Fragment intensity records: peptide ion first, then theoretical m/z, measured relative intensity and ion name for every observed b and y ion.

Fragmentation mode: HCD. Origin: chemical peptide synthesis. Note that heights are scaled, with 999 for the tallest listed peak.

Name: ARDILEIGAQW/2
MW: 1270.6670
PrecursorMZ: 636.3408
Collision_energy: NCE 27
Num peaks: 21
205.0972 509 y1
228.1455 10 b2
333.1557 330 y2
343.1725 20 b3
349.6952 20 b6++
404.1928 40 y3
406.2372 50 b7++
434.7480 280 b8++
456.2565 90 b4
461.2143 80 y4
470.2665 120 b9++
534.2958 30 b10++
569.3406 250 b5
574.2984 120 y5
698.3832 679 b6
703.3409 40 y6
811.4672 829 b7
816.4250 10 y7
868.4887 509 b8
939.5258 839 b9
1067.5844 999 b10

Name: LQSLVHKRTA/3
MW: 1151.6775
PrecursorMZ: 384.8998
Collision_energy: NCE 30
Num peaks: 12
242.1499 89 b2
306.6824 606 y5++
329.1819 89 b3
347.2037 268 y3
356.2166 464 y6++
412.7587 107 y7++
456.2747 999 y8++
475.2987 553 y4
520.3040 339 y9++
612.3576 803 y5
711.4260 285 y6
824.5101 125 y7

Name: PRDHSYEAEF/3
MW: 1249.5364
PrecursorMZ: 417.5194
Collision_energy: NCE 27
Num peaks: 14
166.0863 999 y1
253.6271 20 b4++
254.1611 20 b2
297.1432 100 b5++
369.1881 20 b3
378.6748 190 b6++
443.1961 899 b7++
478.7147 899 b8++
506.2470 130 b4
543.2360 210 b9++
593.2791 110 b5
756.3423 80 b6
885.3849 100 b7
956.4221 100 b8

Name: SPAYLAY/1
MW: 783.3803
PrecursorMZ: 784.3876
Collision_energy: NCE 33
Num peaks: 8
182.0812 50 y1
185.0921 300 b2
253.1183 50 y2
256.1292 999 b3
366.2024 40 y3
419.1925 639 b4
532.2766 310 b5
603.3137 90 b6

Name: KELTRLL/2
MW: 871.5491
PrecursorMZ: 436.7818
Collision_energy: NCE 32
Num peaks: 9
132.1019 30 y1
245.1860 20 y2
258.1448 30 b2
314.6925 20 b5++
371.2345 50 b6++
401.2871 30 y3
502.3347 220 y4
615.4188 739 y5
744.4614 999 y6

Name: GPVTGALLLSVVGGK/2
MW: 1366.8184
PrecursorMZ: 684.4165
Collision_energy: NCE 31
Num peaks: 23
147.1128 50 y1
155.0815 999 b2
204.1343 60 y2
254.1499 310 b3
261.1557 320 y3
355.1976 230 b4
360.2242 290 y4
412.2191 60 b5
459.2926 140 y5
483.2562 110 b6
546.3246 390 y6
596.3402 100 b7
655.9058 30 y14++
659.4086 410 y7
709.4243 70 b8
772.4927 470 y8
822.5084 30 b9
885.5768 390 y9
909.5404 10 b10
956.6139 230 y10
1013.6354 669 y11
1114.6830 899 y12
1213.7515 160 y13

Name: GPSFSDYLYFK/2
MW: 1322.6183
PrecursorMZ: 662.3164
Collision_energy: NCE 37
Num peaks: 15
147.1128 460 y1
155.0815 999 b2
242.1135 599 b3
294.1812 819 y2
389.1819 20 b4
457.2445 849 y3
570.3286 250 y4
591.2409 20 b6
633.8057 10 y10++
733.3920 260 y5
754.3043 10 b7
848.4189 120 y6
935.4509 350 y7
1082.5193 160 y8
1169.5514 240 y9

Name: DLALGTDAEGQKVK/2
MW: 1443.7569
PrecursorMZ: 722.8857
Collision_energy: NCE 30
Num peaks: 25
147.1128 70 y1
229.1183 669 b2
246.1812 50 y2
300.1554 999 b3
374.2762 70 y3
413.2395 90 b4
470.2609 40 b5
488.2589 30 y9++
502.3347 20 y4
516.7697 160 y10++
559.3562 140 y5
571.3086 10 b6
573.3117 300 y11++
608.8303 300 y12++
665.3723 40 y13++
686.3356 10 b7
688.3988 70 y6
759.4359 150 y7
874.4629 150 y8
886.4153 80 b9
975.5106 150 y9
1032.5320 729 y10
1145.6161 200 y11
1216.6532 90 y12
1298.6587 20 b13